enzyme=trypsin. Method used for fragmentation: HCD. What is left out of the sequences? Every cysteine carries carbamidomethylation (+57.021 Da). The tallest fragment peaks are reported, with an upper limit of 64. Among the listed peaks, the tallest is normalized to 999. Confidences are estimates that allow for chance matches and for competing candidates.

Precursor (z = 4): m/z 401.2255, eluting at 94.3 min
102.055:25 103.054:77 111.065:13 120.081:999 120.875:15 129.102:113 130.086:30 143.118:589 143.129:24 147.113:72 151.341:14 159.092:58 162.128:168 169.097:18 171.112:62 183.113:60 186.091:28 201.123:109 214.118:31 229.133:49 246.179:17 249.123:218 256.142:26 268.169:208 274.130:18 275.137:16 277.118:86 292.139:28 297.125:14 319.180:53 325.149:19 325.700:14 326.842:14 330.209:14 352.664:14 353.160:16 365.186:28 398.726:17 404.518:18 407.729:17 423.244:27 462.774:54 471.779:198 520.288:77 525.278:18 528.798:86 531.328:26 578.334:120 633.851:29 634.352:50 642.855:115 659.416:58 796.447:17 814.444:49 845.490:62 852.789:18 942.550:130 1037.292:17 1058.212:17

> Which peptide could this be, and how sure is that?
1. GLFEVNPWKREVK	0.99

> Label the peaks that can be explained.
102.055 [imm(E)], 120.081 [imm(F)], 129.102 [y(1)-18], 130.086 [y(1)-17], 143.118 [a(2)], 147.113 [y(1)], 159.092 [imm(W)], 171.112 [b(2)], 214.118 [int VN], 246.179 [y(2)], 249.123 [int FE-28], 277.118 [int FE], 330.209 [y(5)(2+)], 462.774 [y(7)-18(2+)], 471.779 [y(7)(2+)], 520.288 [y(8)-17(2+)], 528.798 [y(8)(2+)], 531.328 [y(4)], 578.334 [y(9)(2+)], 633.851 [y(10)-18(2+)], 634.352 [y(10)-17(2+)], 642.855 [y(10)(2+)], 659.416 [y(5)], 796.447 [int PWKREV], 845.490 [y(6)], 942.550 [y(7)]

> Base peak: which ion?
You are looking at imm(F) at m/z 120.081, which corresponds to the immonium ion of phenylalanine.

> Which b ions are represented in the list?
b2.

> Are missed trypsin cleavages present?
2 left uncut: after K9 and R10.

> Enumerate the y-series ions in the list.
y1, y2, y4, y5, y6, y7, y8, y9 and y10.